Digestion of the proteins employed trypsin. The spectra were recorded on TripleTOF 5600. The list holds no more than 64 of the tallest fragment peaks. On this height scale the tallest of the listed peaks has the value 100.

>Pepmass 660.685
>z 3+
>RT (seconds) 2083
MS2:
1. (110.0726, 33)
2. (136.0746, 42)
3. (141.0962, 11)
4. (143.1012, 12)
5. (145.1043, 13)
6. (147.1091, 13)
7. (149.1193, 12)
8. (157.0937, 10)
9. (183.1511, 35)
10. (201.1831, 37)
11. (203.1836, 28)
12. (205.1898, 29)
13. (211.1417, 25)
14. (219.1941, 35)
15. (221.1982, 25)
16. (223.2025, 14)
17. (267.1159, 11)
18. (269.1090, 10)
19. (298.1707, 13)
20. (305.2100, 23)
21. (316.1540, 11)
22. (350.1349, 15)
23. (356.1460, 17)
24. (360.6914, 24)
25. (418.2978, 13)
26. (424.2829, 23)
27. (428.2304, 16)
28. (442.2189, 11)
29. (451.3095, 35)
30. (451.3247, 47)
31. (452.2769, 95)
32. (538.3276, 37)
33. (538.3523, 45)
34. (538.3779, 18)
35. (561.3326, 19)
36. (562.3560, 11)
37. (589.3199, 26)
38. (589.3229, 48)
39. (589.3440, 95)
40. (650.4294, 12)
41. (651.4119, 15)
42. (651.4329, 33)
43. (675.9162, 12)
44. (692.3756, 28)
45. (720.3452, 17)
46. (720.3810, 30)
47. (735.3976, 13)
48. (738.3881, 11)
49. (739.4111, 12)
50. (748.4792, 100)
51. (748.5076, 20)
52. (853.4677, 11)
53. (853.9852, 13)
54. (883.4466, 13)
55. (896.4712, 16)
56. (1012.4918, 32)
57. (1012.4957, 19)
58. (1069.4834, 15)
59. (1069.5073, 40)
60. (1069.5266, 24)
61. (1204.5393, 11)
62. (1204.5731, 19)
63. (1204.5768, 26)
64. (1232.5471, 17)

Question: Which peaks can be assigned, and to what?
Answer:
y1: 451.3247
y2: 538.3523
y3: 651.4329
y4: 748.4792
b1: 452.2769
b2: 589.3440
b3: 720.3810
b3++: 360.6914
b4: 883.4466
b4++: 442.2189
b5: 1012.4918
b6: 1069.5073
b7: 1232.5471
a1: 424.2829
a3: 692.3756
a7: 1204.5768
internal HM: 269.1090
internal YEG: 350.1349
Imm-H: 110.0726
Imm-Y: 136.0746
tag ion: 305.2100

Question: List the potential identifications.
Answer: [iTRAQ8plex]-FHMYEGYPLSK[iTRAQ8plex] (confident, 99%)

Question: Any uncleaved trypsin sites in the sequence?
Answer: The peptide contains none.

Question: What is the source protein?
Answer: Purine nucleoside phosphorylase (PNP, A0ABI7XWD4), residues 99 to 109.

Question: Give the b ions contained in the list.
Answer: b1, b2, b3, b4, b5, b6 and b7.